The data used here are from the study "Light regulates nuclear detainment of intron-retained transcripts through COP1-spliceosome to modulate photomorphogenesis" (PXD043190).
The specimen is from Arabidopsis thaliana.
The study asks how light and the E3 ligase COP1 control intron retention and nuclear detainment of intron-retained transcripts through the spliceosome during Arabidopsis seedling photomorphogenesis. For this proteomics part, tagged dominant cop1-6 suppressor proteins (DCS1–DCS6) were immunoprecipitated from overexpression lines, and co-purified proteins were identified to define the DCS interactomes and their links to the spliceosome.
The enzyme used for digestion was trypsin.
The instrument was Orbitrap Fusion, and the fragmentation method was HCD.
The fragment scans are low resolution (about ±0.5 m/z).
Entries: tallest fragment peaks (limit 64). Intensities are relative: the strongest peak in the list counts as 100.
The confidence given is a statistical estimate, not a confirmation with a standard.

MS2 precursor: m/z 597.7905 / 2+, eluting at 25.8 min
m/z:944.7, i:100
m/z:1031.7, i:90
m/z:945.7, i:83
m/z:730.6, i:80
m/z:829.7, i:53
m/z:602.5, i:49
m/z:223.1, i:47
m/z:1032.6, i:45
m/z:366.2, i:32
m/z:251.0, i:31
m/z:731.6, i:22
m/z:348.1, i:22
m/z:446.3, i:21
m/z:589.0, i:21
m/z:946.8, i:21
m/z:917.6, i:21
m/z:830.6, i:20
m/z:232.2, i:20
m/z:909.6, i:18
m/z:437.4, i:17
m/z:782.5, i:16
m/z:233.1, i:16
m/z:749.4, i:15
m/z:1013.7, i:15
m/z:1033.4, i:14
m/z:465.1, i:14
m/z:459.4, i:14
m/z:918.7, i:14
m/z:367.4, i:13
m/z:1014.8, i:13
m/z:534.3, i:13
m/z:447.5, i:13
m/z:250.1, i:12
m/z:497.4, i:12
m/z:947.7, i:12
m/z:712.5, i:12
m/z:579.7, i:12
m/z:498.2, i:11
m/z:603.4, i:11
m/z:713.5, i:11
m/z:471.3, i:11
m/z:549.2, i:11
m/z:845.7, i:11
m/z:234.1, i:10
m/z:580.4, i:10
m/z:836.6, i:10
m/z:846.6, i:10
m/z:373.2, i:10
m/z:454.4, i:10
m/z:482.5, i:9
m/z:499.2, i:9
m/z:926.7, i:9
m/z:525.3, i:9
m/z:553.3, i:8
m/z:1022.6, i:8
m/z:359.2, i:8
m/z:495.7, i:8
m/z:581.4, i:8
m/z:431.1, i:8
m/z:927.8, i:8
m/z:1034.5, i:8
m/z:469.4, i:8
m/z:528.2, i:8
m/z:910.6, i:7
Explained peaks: 250.1 = y3 +SGS; 446.3 = y5 +PV; 602.5 = y6 +R; 730.6 = y7 +Q; 829.7 = y8 +V; 944.7 = y9 +D; 1031.7 = y10 +S; 251.0 = b2 +YS; 749.4 = b6; 232.2 = y3-H2O; 712.5 = y7-H2O; 348.1 = b3-H2O; 223.1 = a2; 437.4 = a4; 366.2 = b3 or y7²⁺; 589.0 = prec-H2O²⁺; 603.4 = y6 iso1; 731.6 = y7 iso1; 830.6 = y8 iso1
Sequences that fit:
- YSDVQRPVSGS: 99%
Mods: none | Bonds covered: 7 of 10 | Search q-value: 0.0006 | Observed mass: 1193.566 Da | Cleavage: one end was not made by the enzyme | Residues whose order the peaks leave open: P7-V8, S9-S11